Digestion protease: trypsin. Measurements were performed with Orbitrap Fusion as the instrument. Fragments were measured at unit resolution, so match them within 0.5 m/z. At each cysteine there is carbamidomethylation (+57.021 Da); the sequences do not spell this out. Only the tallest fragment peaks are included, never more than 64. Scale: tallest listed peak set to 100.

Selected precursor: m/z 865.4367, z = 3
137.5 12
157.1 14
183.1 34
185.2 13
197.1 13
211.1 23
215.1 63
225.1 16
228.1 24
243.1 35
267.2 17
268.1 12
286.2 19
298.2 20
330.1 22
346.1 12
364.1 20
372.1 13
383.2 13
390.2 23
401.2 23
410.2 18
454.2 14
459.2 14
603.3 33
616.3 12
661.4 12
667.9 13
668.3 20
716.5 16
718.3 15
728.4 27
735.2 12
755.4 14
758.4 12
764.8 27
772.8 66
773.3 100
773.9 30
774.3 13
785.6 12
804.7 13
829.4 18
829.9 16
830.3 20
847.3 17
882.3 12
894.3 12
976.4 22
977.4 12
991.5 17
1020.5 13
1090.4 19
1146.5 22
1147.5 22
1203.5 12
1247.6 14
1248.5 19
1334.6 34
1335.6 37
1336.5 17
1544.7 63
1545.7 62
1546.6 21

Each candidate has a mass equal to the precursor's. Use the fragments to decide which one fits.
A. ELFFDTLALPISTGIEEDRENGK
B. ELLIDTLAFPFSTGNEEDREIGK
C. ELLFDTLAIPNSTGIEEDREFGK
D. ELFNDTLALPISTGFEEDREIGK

It is A, ELFFDTLALPISTGIEEDRENGK. The matched b and y ions number 14 for A, 5 for B, 2 for C and 2 for D.

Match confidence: 0.99
Fragment ions: y14(2+) (773.3), a2 (215.1), y14 (1544.7), y14 isotope (1545.7), b2 (243.1), y12 (1334.6), y5 (603.3), b3 (390.2), y8 (976.4), y10 (1146.5), y7-NH3 (830.3), y7 (847.3), b2-H2O (225.1), y15(2+) (829.9), y6 (718.3), y11 (1247.6), y19-H2O(2+) (1020.5), y12(2+) (667.9), b6-H2O (735.2), y8 isotope (977.4)